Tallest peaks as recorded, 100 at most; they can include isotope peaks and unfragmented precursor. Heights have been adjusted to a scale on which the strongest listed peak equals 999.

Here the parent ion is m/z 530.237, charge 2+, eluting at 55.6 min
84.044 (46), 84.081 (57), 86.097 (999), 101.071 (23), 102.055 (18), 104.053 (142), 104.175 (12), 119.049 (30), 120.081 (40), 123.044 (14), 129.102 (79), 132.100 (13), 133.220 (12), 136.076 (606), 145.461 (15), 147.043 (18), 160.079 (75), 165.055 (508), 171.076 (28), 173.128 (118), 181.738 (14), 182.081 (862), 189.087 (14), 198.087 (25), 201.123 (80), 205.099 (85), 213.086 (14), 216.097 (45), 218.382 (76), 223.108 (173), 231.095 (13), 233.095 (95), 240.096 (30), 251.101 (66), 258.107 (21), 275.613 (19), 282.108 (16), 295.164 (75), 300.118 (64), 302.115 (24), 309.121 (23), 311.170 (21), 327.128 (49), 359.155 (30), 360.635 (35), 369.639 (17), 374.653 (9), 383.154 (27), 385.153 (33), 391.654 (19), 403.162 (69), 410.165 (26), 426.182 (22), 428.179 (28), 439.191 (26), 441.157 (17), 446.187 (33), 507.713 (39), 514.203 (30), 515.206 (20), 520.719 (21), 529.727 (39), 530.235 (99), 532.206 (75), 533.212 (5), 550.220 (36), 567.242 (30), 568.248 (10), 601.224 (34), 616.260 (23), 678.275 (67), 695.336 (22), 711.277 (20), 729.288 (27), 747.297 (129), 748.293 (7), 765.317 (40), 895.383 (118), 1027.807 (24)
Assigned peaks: E-H2O immonium (84.044); L/I immonium (86.097); Q immonium (101.071); E immonium (102.055); M immonium (104.053); Y immonium (136.076); internal TS-H2O (171.076); internal SL-CO (173.128); y1 (182.081); internal TS (189.087); internal QS-H2O (198.087); internal SL (201.123); a2 (205.099); internal TE-H2O (213.086); internal QS (216.097); internal TE (231.095); b2 (233.095); internal EQ-H2O (240.096); internal EQ (258.107); y2 (295.164); b3-H2O (302.115); internal TEQ (359.155); b4-H2O (403.162); internal STEQ (446.187); precursor^2 (530.235); b5-H2O (532.206); b5-H2O 13C (533.212); b5 (550.220); b6 (678.275); b7-H2O (747.297); b7 (765.317)
ID: MTSTEQSLY [very high]
Formula: C44H70N10O18S; Theoretical neutral mass: 1058.4590 Da; Backbone bonds with an ion: 5 of 8; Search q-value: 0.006; Organism: Homo sapiens; Neutral mass: 1058.459 Da; Order taken from the database: M1-T2, S3-E5

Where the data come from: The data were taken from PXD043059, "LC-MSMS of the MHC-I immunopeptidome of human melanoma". Origin (species): Homo sapiens. Tissue or cell lysis in CHAPS buffer, MHC I immunoprecipitation with W6/32 antibody beads, acid elution, C18 stage-tip peptide isolation; nanoLC-MS/MS on Orbitrap (Q Exactive HF / HF-X), positive mode, data-dependent acquisition. Sample details: extract: MHC class I immunoprecipitated peptides. No protease was added before measurement.